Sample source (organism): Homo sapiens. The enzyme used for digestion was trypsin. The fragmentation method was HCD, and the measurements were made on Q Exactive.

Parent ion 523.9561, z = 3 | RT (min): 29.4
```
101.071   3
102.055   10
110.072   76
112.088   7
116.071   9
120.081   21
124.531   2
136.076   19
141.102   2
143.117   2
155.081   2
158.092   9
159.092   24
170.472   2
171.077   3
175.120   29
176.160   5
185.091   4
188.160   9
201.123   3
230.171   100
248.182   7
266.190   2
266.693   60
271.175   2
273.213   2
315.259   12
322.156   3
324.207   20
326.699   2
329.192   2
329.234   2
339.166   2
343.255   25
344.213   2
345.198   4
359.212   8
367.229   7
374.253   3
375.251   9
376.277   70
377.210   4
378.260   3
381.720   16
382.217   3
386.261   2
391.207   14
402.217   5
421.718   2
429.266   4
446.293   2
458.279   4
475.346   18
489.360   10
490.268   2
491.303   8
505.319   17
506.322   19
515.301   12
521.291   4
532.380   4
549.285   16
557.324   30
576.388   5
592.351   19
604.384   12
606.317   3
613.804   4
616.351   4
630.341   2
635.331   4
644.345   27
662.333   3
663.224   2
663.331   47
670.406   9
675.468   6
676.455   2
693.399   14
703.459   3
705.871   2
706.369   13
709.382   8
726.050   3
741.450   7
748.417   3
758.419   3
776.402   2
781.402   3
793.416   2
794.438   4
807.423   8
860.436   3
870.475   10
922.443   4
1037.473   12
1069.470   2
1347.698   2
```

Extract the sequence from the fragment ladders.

A neutral mass of 1568.846 Da follows from the precursor at m/z 523.9561 with charge 3+.

y series | from C-terminus | start H2O + H+ (19.018):
y1 376.277: +357.259 = K(+229.16)
y2 505.319: +129.042 = E
y3 592.351: +87.032 = S
y4 693.399: +101.048 = T
y5 794.438: +101.039 = T
Gap from the last y ion to MH+: 775.42 = an unassigned stretch

b series read N-terminus first; origin at a proton (1.007):
b1 345.198: +344.191 = D with the terminal +229.16
b2 402.217: +57.019 = G
b3 549.285: +147.068 = F
b4 663.331: +114.046 = N

Across the two ladders, b 663.331 to the complement of y 794.438: 113.09 = L/I

For the matched peptide, (tmt)-DGFNITTSEK(tmt), the calculated mass is 1568.845 Da. The steps do not tell L from I, so the letters chosen there are not shown by the ladders.

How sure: 99%
Fragment assignments: 230.17: whole tag, 376.28: y1+, 663.33: b4+, 120.08: F immonium, 592.35: y3+, 505.32: y2+, 549.29: b3+, 693.40: y4+, 102.06: E immonium, 402.22: b2+, 635.33: a4+, 794.44: y5+, 521.29: a3+, 345.20: b1+, 860.44: b6-NH3+